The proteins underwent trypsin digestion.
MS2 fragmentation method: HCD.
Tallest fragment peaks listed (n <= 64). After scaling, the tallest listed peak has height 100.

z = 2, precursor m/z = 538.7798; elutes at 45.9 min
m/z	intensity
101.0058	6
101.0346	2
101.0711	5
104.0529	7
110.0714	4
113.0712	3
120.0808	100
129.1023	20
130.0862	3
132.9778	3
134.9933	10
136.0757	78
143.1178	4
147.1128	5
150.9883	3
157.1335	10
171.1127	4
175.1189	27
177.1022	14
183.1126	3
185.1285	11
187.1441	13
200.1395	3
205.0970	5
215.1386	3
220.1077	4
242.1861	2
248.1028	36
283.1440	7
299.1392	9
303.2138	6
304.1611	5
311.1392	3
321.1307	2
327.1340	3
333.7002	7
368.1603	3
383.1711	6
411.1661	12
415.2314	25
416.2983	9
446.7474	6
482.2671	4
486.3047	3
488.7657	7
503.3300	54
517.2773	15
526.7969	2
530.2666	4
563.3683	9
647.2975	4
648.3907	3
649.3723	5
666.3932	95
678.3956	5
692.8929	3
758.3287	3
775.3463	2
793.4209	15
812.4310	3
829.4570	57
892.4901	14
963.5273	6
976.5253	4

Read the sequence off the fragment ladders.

With m/z 538.7798 and charge 2+, the precursor has a neutral mass of 1075.545 Da.

y-ion ladder, read starting at the C-terminus, from H2O plus a proton (19.018):
y1 175.1189: +156.1011 = R
y2 303.2138: +128.0949 = K
y3 416.2983: +113.0845 = L/I
y4 503.3300: +87.0317 = S
y5 666.3932: +163.0632 = Y
y6 829.4570: +163.0638 = Y
y7 976.5253: +147.0683 = F
Intact peptide (MH+) less the final y ion: 100.03 = G with the terminal +43.01

b series (read from the N-terminus; start 1.007, a proton):
b1 101.0346: +100.0273 = G with the terminal +43.01
b2 248.1028: +147.0682 = F
b3 411.1661: +163.0633 = Y

Match: (carb)-GFYYSLKR, calculated mass 1075.545 Da. Note that the steps do not separate L from I.

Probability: 99%
Peak annotations:
| m/z | ion |
|---|---|
| 120.0808 | imm(F) |
| 666.3932 | y5+ |
| 136.0757 | imm(Y) |
| 829.4570 | y6+ |
| 503.3300 | y4+ |
| 248.1028 | b2+ |
| 175.1189 | y1+ |
| 415.2314 | y6++ |
| 411.1661 | b3+ |
| 299.1392 | YY-CO internal |
| 416.2983 | y3+ |
| 488.7657 | y7++ |
| 283.1440 | FY-CO internal |
| 333.7002 | y5++ |
| 383.1711 | a3+ |
| 303.2138 | y2+ |
| 649.3723 | y5-NH3+ |
| 220.1077 | a2+ |
| 530.2666 | prec-NH3++ |
| 976.5253 | y7+ |
| 486.3047 | y4-NH3+ |
| 311.1392 | FY internal |
| 812.4310 | y6-NH3+ |
| 327.1340 | YY internal |
| 101.0346 | b1+ |
| 242.1861 | LK internal |